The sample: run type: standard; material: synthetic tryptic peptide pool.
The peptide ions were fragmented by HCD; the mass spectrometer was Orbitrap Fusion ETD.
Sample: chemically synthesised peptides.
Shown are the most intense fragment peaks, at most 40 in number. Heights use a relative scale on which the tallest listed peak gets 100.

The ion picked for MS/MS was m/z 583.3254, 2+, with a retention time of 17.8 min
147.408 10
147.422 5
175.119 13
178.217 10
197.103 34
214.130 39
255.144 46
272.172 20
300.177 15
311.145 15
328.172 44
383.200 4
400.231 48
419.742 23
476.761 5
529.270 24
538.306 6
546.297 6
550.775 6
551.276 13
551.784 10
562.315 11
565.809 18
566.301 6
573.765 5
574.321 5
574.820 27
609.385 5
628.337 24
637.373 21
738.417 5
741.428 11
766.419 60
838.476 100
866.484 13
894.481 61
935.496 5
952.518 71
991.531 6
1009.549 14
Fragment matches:
  175.119 y1+ +R
  272.172 y2+ +P
  400.231 y3+ +Q
  529.270 y4+ +E
  628.337 y5+ +V
  741.428 y6+ +L
  838.476 y7+ +P
  419.742 y7++
  952.518 y8+ +N
  476.761 y8++
  214.130 b2+ +GR
  328.172 b3+ +N
  538.306 b5+ +PL
  637.373 b6+ +V
  766.419 b7+ +E
  894.481 b8+ +Q
  991.531 b9+ +P
  255.144 y2-NH3+
  383.200 y3-NH3+
  935.496 y8-NH3+
  546.297 y9-NH3++
  197.103 b2-NH3+
  311.145 b3-NH3+
  300.177 a3+
  609.385 a6+
  738.417 a7+
  866.484 a8+
  574.321 precursor-H2O++
Rank 1: GRNPLVEQPR
Chance of being right: 99%
Alternatives: none found
Theoretical neutral mass: 1164.6364 Da | Error: -0.1 ppm | Explained intensity: 84% | Observed mass: 1164.636 Da | Residues whose order the peaks leave open: G1-R2